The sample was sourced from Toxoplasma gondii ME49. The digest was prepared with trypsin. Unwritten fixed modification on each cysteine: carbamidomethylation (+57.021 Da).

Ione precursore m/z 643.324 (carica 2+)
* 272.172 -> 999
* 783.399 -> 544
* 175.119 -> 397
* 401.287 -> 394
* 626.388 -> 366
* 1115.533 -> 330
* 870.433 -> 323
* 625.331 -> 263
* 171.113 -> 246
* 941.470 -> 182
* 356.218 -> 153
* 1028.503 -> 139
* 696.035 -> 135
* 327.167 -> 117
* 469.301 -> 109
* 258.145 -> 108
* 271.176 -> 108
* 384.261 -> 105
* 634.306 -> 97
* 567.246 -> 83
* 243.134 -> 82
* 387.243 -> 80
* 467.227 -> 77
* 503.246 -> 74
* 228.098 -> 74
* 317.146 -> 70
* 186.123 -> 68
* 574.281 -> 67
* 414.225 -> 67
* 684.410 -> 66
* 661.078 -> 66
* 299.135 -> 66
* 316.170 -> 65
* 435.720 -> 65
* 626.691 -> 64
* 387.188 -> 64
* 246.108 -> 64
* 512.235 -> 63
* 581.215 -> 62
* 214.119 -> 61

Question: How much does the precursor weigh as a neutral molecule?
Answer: 1284.633 Da, where the mass equals 2 times (m/z − 1.00728).

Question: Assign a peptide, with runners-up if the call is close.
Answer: AVSSASPAEVDPR (secure, 99%)

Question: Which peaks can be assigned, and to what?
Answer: b2 = 171.11; y1 = 175.12; int. SSA-H2O = 228.10; int. SSA = 246.11; b3 = 258.15; y2 = 272.17; b4-H2O = 327.17; y8²⁺ = 435.72; b6 = 503.25; int. PAEVD = 512.24; y7 = 783.40; y8 = 870.43; y9 = 941.47; y10 = 1028.50; y11 = 1115.53

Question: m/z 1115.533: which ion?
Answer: Ion: y11. m/z: 1115.533. Corresponds to the last 11 residues (SSASPAEVDPR), charge 1+.